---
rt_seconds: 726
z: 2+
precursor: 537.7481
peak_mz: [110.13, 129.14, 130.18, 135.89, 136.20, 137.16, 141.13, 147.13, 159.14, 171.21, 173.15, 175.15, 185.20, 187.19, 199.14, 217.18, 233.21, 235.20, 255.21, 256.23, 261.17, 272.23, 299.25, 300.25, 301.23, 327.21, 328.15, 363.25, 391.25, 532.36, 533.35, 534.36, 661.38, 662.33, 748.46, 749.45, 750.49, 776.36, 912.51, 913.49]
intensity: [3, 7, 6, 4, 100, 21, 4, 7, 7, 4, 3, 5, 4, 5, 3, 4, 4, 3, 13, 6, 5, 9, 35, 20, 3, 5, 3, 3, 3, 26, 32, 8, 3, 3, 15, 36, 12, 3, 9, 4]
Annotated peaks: 175.15 [y1], 272.23 [y2], 532.36 [y4], 661.38 [y5], 748.46 [y6], 327.21 [b2], 255.21 [y2-NH3], 299.25 [a2]
Suggested sequence: YYSEPYPR
ID confidence: 0.98
Mods: none
Elemental formula: C51H67N11O15
Monoisotopic mass: 1073.4818 Da
Precursor mass error: -0.2 ppm
Protein match: Cleavage and polyadenylation specificity factor subunit 6 (LOC551973, A0A7M7IIC5)
Residues: 690-697
Stretches of unproven order: P5-Y6

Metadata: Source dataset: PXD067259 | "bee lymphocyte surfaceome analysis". The biological material was derived from Apis mellifera. Sample details: material: hemocytes; extract: cell-surface tryptic shaving peptides. Protein cleavage by trypsin. Fragment spectra were generated by HCD and measured on Orbitrap Exploris 240. Fragment tolerance: 0.5 m/z.